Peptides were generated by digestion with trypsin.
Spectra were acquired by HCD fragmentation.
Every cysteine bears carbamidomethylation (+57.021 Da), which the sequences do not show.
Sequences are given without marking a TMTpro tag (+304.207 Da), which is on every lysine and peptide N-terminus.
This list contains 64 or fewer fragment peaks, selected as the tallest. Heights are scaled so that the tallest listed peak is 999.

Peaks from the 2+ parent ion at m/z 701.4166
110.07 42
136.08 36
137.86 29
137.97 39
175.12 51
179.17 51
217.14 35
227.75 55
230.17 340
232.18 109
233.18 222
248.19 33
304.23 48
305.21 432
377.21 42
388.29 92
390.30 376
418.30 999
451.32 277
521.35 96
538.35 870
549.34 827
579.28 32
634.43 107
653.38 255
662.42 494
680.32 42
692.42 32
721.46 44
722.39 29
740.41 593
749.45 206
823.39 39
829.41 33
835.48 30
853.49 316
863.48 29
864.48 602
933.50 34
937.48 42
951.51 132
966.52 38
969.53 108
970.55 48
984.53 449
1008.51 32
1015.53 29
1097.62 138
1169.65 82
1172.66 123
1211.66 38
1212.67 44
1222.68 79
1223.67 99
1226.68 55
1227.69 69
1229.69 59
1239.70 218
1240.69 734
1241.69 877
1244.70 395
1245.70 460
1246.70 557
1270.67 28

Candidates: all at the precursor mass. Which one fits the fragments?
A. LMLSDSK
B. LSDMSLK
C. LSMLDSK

LMLSDSK (A).

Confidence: 99%
Peak identities: cleaved tag (305.21), a1 (390.30), b1 (418.30), y1 (451.32), a2 (521.35), y2 (538.35), b2 (549.34), a3 (634.43), y3 (653.38), b3 (662.42), p-H2O 2+ (692.42), a4 (721.46), y4-H2O (722.39), y4 (740.41), b4 (749.45), y5-H2O (835.48), y5 (853.49), b5 (864.48), b6-H2O (933.50), b6 (951.51), y6-H2O (966.52), y6 (984.53)